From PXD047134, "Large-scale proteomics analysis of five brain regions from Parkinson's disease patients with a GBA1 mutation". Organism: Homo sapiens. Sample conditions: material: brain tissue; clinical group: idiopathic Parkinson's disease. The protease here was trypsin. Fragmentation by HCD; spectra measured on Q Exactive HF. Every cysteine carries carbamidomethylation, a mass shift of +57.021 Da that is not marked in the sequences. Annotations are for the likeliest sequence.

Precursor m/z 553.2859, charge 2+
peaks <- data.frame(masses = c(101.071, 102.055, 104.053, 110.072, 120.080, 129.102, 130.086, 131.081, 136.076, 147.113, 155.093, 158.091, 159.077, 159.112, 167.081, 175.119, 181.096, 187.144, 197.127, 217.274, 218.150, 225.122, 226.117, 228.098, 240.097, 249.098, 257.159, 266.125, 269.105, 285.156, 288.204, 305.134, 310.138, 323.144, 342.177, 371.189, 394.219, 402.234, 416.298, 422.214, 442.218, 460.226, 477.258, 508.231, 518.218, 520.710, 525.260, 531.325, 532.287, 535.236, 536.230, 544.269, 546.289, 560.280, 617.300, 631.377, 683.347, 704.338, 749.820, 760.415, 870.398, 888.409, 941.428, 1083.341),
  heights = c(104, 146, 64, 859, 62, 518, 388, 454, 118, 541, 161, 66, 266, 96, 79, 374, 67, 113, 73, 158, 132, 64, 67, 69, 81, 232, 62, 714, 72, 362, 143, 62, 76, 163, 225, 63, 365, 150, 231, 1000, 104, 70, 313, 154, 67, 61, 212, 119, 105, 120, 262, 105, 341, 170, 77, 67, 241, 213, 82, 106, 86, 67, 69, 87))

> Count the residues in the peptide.
Number of residues: 11.

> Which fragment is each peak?
y1+ +K	147.11
y2+ +A	218.15
y4+ +PS	402.23
y6+ +GS	546.29
y7+ +H	683.35
y7++	342.18
b3+ +(pyro)-QPT	310.14
b5+ +LH	560.28
b6+ +G	617.30
b7+ +S	704.34
y1-H2O+	129.10
y1-NH3+	130.09
a2+	181.10
a5+	532.29
Imm-Q	101.07
Imm-H	110.07

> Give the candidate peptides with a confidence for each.
(pyro)-QPTLHGSPSAK
Est. probability: 99%